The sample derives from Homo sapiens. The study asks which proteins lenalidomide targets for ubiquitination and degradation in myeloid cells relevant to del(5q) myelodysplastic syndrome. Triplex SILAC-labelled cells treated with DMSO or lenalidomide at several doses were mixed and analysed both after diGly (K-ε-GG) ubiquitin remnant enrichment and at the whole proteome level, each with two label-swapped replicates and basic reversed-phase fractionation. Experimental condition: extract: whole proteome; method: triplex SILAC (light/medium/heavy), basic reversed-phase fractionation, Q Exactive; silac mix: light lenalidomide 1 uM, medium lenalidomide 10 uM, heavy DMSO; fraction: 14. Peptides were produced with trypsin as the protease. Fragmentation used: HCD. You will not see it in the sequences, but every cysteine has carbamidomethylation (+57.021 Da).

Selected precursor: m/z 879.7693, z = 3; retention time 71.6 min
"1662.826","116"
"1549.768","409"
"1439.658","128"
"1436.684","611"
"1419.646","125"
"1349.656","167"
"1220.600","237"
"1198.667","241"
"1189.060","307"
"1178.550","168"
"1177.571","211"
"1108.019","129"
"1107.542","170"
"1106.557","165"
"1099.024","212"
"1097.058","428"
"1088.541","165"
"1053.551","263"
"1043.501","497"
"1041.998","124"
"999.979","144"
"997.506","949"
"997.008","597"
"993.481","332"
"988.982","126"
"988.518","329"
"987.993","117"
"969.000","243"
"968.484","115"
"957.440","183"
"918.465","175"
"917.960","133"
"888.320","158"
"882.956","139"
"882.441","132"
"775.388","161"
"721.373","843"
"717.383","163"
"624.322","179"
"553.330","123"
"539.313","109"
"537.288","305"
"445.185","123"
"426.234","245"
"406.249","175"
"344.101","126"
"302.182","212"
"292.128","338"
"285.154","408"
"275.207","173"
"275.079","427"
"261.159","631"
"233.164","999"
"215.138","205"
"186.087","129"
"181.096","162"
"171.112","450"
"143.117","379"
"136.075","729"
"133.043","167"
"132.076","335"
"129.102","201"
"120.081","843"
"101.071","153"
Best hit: VANCSLGTATIISENLNNEVMMKK
Reliability: 99%
PTMs: only the fixed ones | Molecular formula: C109H189N31O38S3 | Calculated monoisotopic mass: 2636.2972 Da | Error: -4.2 ppm | Cleavages seen: 18 of 23 | Protein's organism: Homo sapiens | Observed mass: 2636.286 Da
Peak identities:
"1662.826","116" [y14]
"1549.768","409" [y13]
"1439.658","128" [?]
"1436.684","611" [y12]
"1419.646","125" [y12-NH3]
"1349.656","167" [y11]
"1220.600","237" [y10]
"1198.667","241" [?]
"1189.060","307" [?]
"1178.550","168" [?]
"1177.571","211" [?]
"1108.019","129" [?]
"1107.542","170" [?]
"1106.557","165" [y9]
"1099.024","212" [?]
"1097.058","428" [y20++]
"1088.541","165" [b11]
"1053.551","263" [y19++]
"1043.501","497" [?]
"1041.998","124" [?]
"999.979","144" [?]
"997.506","949" [y18++ 13C]
"997.008","597" [y18++]
"993.481","332" [y8]
"988.982","126" [?]
"988.518","329" [?]
"987.993","117" [y18-H2O++]
"969.000","243" [?]
"968.484","115" [y17++]
"957.440","183" [b10-H2O]
"918.465","175" [y16++ 13C]
"917.960","133" [y16++]
"888.320","158" [?]
"882.956","139" [?]
"882.441","132" [y15++]
"775.388","161" [y13++]
"721.373","843" [?]
"717.383","163" [?]
"624.322","179" [?]
"553.330","123" [?]
"539.313","109" [?]
"537.288","305" [y4]
"445.185","123" [b4]
"426.234","245" [?]
"406.249","175" [y3]
"344.101","126" [?]
"302.182","212" [?]
"292.128","338" [?]
"285.154","408" [b3]
"275.207","173" [y2]
"275.079","427" [?]
"261.159","631" [?]
"233.164","999" [?]
"215.138","205" [?]
"186.087","129" [?]
"181.096","162" [?]
"171.112","450" [b2]
"143.117","379" [a2]
"136.075","729" [?]
"133.043","167" [Imm-C(cam)]
"132.076","335" [?]
"129.102","201" [y1-H2O]
"120.081","843" [?]
"101.071","153" [?]